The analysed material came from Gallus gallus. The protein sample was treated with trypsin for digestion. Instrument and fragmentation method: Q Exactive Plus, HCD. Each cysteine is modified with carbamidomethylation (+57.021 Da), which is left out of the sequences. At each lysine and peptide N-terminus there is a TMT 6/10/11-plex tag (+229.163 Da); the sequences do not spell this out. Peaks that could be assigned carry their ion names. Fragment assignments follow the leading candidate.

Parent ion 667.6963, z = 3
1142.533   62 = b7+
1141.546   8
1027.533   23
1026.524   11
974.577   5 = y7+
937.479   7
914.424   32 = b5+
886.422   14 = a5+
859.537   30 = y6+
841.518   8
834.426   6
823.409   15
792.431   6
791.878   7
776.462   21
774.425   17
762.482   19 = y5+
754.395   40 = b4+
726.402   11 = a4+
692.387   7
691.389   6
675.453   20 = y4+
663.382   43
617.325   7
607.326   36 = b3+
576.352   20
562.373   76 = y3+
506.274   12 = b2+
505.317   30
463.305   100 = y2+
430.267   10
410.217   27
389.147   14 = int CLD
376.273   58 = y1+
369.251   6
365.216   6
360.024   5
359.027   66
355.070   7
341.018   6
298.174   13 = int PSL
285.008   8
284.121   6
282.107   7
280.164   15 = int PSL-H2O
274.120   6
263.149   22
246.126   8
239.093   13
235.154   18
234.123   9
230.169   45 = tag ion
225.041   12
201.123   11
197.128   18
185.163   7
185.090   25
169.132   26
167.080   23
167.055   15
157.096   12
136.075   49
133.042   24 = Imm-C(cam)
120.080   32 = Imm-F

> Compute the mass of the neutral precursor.
It is 2000.067 Da, since (m/z − 1.00728) × 3 gives that value.

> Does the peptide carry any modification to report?
No, none.

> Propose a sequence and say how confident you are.
FETFCLDPSLVSK
Match confidence: 0.99

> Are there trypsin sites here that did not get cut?
No site was missed.